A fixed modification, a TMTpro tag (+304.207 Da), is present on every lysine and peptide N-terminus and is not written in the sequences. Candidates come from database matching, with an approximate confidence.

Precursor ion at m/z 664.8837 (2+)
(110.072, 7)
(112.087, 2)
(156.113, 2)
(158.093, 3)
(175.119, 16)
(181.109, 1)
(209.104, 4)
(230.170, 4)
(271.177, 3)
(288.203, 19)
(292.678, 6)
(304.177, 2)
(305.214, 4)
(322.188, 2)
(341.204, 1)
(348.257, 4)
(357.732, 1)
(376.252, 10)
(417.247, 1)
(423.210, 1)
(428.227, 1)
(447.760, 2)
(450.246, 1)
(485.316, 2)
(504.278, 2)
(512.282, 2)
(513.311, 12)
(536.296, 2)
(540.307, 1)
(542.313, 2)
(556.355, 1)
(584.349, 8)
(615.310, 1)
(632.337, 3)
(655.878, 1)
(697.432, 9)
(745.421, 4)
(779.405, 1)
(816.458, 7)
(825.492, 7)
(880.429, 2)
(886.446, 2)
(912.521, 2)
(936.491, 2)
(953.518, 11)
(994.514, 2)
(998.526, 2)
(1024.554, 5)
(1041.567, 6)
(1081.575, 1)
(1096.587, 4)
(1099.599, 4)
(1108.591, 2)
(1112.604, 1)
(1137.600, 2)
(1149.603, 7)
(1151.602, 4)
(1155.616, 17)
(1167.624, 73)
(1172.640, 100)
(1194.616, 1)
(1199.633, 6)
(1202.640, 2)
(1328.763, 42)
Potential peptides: {"AHALQSELR": "99%"}
PTMs: only the fixed ones | Chemical formula: C51[13C]7H98N16[15N]2O17 | Mass error: -0.3 ppm | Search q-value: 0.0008 | Organism: Homo sapiens | Observed mass: 1327.753 Da | Order not shown by the fragments: none
Peaks accounted for: 175.119 y1 | 288.203 y2 | 417.247 y3 | 504.278 y4 | 632.337 y5 | 745.421 y6 | 816.458 y7 | 953.518 y8 | 376.252 b1 | 513.311 b2 | 584.349 b3 | 697.432 b4 | 825.492 b5 | 912.521 b6 | 1041.567 b7 | 158.093 y1-NH3 | 271.177 y2-NH3 | 615.310 y5-NH3 | 936.491 y8-NH3 | 447.760 b6-H2O^2 | 512.282 b7-H2O^2 | 348.257 a1 | 485.316 a2 | 556.355 a3 | 655.878 precursor-H2O^2 | 1328.763 precursor | 322.188 internal HAL | 450.246 internal HALQ | 110.072 immonium H | 112.087 immonium R-NH3 | 305.214 tag ion

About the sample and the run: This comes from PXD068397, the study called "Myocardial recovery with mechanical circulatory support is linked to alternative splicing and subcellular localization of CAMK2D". The sample was sourced from Homo sapiens. The protease used was trypsin. The instrument was Q Exactive HF-X. Processing: isotope clusters collapsed and converted to charge 1; other peaks left as measured.